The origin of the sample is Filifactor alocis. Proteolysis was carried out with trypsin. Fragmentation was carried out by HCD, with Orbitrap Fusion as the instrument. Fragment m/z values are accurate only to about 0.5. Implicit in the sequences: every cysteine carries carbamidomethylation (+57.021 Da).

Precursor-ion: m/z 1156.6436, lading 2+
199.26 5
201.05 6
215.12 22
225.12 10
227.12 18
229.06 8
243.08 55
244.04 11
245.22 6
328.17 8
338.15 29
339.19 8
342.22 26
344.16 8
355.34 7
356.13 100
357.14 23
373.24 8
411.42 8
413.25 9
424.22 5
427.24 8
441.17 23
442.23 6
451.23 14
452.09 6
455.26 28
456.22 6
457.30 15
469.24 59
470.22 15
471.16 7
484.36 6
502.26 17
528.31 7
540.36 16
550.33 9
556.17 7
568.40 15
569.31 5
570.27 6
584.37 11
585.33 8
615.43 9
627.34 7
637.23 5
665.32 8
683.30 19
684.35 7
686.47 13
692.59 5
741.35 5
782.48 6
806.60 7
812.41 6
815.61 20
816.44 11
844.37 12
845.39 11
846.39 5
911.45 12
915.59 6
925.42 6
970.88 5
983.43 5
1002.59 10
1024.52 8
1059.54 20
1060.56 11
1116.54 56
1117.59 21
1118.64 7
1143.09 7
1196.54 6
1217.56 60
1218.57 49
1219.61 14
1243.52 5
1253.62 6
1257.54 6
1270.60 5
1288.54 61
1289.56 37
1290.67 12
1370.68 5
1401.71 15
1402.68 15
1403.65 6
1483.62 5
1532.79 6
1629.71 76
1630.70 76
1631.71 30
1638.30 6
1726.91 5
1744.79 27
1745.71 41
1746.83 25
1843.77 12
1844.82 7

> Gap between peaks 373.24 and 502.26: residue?
The interval measures 129.02 and matches glutamate (E), residue mass 129.04.

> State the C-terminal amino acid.
Lysine [K].

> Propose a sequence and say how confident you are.
ELLLVDPMLATGGSASAAIELLK [high]

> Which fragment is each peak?
a2 215.12; b2-H2O 225.12; b2 243.08; a3 328.17; b3-H2O 338.15; b3 356.13; b3 isotope 357.14; y3 373.24; a4 441.17; b4-H2O 451.23; b4 469.24; b4 isotope 470.22; y4-H2O 484.36; y4 502.26; a5 540.36; b5-H2O 550.33; b5 568.40; b5 isotope 569.31; y5 615.43; b6-H2O 665.32; b6 683.30; b6 isotope 684.35; y6 686.47; y17 2+ 815.61; y8 844.37; b8 911.45; y9 915.59; y10 1002.59; b9 1024.52; y11 1059.54; y11 isotope 1060.56; y12 1116.54; y12 isotope 1117.59; b11 1196.54; y13 1217.56; y13 isotope 1218.57; b12 1253.62; y14-H2O 1270.60; y14 1288.54; y14 isotope 1289.56; y15 1401.71; y15 isotope 1402.68; y16 1532.79; y17 1629.71; y17 isotope 1630.70; y18-H2O 1726.91; y18 1744.79; y19 1843.77; y19 isotope 1844.82

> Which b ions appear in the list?
b2, b3, b4, b5, b6, b8, b9, b11 and b12.

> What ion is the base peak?
The peak at m/z 356.13 belongs to b3, i.e. the first 3 residues (ELL), charge 1+.